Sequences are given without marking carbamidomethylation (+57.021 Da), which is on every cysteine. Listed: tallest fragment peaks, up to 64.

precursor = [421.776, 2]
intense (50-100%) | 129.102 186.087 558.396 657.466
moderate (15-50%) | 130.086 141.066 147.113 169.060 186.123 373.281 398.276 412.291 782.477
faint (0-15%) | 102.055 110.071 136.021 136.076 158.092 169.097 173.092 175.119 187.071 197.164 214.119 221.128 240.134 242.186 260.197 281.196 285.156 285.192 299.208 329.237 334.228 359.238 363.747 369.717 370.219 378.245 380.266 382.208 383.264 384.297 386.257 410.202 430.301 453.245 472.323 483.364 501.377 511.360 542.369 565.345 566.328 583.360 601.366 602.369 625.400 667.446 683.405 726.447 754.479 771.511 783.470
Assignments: 147.113 -> y1; 260.197 -> y2; 373.281 -> y3; 501.377 -> y4; 558.396 -> y5; 657.466 -> y6; 329.237 -> y6++; 771.511 -> y7; 386.257 -> y7++; 186.087 -> b2; 285.156 -> b3; 583.360 -> b6; 129.102 -> y1-H2O; 130.086 -> y1-NH3; 242.186 -> y2-H2O; 483.364 -> y4-H2O; 754.479 -> y7-NH3; 169.060 -> b2-NH3; 453.245 -> b5-NH3; 565.345 -> b6-H2O; 566.328 -> b6-NH3; 158.092 -> a2; 186.123 -> GK internal; 214.119 -> NV internal; 285.192 -> VGK internal; 299.208 -> GKL internal; 398.276 -> VGKL internal; 412.291 -> GKLL internal
Putative peptide: ANVGKLLK (99%)
Modified residues: none
Molecular formula: C38H71N11O10
Theoretical neutral mass: 841.5385 Da
Bonds covered: 7 of 7
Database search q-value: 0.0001
Source protein: Eukaryotic translation initiation factor 3 subunit K (EIF3K, Q9UBQ5)
Organism: Homo sapiens
Measured neutral mass: 841.537 Da

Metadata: Sample from Homo sapiens. Conditions of this sample: treatment: untreated. Enzyme used for proteolysis: trypsin. Measured on Orbitrap Exploris 240 (HCD).